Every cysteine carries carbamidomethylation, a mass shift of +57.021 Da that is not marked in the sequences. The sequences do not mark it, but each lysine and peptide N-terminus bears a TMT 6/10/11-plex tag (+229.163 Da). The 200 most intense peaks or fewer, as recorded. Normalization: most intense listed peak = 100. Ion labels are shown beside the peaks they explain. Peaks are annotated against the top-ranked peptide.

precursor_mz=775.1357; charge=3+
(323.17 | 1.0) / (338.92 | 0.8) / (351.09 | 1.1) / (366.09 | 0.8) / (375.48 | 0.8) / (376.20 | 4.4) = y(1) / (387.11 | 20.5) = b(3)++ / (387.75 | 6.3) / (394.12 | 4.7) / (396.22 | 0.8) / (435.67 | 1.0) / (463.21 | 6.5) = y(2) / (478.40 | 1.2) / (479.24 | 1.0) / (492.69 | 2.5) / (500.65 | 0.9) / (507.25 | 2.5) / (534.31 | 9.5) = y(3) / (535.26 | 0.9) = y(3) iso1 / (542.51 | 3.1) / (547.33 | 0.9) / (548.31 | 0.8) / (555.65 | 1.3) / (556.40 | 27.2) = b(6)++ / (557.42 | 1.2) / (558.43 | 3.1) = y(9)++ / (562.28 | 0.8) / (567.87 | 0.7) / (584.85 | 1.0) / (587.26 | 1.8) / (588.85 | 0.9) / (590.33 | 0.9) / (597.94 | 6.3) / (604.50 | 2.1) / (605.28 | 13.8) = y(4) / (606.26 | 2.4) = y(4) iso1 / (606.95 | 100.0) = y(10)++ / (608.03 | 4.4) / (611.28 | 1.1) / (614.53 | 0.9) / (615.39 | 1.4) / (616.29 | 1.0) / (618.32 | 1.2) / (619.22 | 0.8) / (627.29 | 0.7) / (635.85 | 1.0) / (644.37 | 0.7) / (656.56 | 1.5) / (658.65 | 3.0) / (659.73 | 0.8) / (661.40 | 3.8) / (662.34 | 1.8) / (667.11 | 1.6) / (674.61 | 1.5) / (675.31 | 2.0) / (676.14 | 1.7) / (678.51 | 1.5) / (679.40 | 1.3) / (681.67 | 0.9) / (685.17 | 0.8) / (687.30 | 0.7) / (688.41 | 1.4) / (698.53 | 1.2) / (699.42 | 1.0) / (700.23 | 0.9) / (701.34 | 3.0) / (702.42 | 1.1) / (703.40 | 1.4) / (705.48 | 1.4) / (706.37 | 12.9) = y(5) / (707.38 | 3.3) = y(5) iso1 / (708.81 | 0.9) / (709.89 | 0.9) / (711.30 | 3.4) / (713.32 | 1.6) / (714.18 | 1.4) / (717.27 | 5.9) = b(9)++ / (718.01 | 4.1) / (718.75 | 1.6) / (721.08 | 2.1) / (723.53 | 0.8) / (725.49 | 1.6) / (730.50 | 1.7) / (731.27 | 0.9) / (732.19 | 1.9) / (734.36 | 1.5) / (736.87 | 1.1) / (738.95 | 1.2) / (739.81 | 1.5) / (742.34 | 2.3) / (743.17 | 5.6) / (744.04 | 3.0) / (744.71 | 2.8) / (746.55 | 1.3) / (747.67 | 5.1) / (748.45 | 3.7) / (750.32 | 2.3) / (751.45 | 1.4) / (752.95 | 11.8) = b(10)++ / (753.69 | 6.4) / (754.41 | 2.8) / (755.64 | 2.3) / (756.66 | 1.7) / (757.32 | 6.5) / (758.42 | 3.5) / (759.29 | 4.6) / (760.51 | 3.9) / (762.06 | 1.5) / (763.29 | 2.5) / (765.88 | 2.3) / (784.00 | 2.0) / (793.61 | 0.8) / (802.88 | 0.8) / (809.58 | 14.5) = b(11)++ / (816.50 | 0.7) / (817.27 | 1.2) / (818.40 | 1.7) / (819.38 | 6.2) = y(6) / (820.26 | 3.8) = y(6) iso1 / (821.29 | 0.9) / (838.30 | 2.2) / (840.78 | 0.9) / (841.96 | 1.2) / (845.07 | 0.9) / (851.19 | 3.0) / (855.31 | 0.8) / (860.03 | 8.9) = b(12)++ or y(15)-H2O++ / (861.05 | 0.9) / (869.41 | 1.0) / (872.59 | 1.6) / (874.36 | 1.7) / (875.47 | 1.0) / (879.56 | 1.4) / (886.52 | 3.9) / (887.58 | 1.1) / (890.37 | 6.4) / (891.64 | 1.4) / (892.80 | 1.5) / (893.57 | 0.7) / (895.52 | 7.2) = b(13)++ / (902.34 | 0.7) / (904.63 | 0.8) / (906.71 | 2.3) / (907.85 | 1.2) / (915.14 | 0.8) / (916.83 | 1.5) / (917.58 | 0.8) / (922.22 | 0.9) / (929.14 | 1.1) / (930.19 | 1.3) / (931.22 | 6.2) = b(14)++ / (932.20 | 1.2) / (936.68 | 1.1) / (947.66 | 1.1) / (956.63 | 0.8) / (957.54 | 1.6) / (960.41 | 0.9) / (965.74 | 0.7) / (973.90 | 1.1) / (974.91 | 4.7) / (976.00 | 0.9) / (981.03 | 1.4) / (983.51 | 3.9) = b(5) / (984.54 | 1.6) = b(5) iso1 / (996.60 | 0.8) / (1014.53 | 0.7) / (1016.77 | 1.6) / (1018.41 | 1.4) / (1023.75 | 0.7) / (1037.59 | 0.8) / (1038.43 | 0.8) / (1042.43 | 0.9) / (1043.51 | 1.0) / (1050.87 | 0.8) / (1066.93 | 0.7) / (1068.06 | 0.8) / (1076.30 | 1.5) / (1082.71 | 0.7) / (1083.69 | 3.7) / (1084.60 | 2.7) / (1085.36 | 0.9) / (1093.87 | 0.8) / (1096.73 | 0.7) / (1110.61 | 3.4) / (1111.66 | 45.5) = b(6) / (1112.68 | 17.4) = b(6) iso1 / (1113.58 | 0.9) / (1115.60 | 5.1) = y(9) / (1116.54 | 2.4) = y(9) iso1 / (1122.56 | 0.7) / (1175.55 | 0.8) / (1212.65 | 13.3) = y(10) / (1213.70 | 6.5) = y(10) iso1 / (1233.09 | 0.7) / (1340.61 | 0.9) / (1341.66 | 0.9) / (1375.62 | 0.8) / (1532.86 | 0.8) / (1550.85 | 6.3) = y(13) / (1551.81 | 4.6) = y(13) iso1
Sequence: KADPLQPPQALTAASK
Conf.: 99%
Modifications: only the fixed ones | Formula: C96[13C]12H182N23[15N]3O29 | Calculated mass: 2322.3880 Da | Matched intensity: 57% | Bonds covered: 11 of 15 | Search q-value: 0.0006

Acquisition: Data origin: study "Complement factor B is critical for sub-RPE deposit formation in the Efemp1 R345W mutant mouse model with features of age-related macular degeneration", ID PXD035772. Sample from Mus musculus. Proteins were cut into peptides with trypsin. Acquisition: CID on Orbitrap Fusion Lumos. Fragment masses are of low resolution, good to about 0.5 m/z.